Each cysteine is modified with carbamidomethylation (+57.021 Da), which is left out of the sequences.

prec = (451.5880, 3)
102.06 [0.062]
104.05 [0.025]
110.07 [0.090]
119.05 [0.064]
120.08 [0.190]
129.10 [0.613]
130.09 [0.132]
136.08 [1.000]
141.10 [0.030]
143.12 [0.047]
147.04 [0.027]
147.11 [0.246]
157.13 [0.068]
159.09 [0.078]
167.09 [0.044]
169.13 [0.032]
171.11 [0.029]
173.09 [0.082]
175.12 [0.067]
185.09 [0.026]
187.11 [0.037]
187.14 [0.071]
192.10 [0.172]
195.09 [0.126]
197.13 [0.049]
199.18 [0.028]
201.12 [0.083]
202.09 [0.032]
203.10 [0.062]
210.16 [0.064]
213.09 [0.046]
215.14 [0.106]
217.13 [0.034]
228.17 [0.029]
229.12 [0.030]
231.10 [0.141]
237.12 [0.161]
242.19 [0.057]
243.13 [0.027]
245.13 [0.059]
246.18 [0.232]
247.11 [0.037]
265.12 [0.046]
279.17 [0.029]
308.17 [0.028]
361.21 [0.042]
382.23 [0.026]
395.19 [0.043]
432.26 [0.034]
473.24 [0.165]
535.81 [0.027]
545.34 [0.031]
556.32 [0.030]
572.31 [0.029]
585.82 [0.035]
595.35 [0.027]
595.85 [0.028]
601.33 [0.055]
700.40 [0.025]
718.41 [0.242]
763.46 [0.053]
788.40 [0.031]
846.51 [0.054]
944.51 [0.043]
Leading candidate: YTEIKPFIDVK
Est. probability: 99%
PTMs: none
Formula: C65H101N13O18
Calculated monoisotopic mass: 1351.7388 Da
Bonds covered: 7 of 10
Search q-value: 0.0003
Measured neutral mass: 1351.742 Da
Order not fixed by the main ion series: E3-I4, P6-I8
Identified fragments: 102.06 (E immonium), 120.08 (F immonium), 129.10 (y_1-H2O), 130.09 (y_1-NH3), 136.08 (Y immonium), 147.11 (y_1), 201.12 (internal-ID-CO), 203.10 (internal-TE-CO), 213.09 (internal-TE-H2O), 215.14 (internal-EI-CO), 217.13 (internal-PF-CO), 228.17 (y_2-H2O), 229.12 (internal-ID), 231.10 (internal-TE), 237.12 (a_2), 242.19 (internal-IK), 243.13 (internal-EI), 245.13 (internal-PF), 246.18 (y_2), 247.11 (b_2-H2O), 265.12 (b_2), 361.21 (y_3), 473.24 (internal-PFID), 535.81 (y_9-H2O²⁺), 572.31 (internal-PFIDV), 595.35 (y_10²⁺), 595.85 (y_10²⁺ M+1), 700.40 (y_6-H2O), 718.41 (y_6), 846.51 (y_7)

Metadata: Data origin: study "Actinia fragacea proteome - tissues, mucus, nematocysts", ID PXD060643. The sample originates from Actinia fragacea. The sample: extract: SDT buffer protein extract, trypsin digest. Enzyme: trypsin. Instrument: Q Exactive HF (fragmentation by HCD).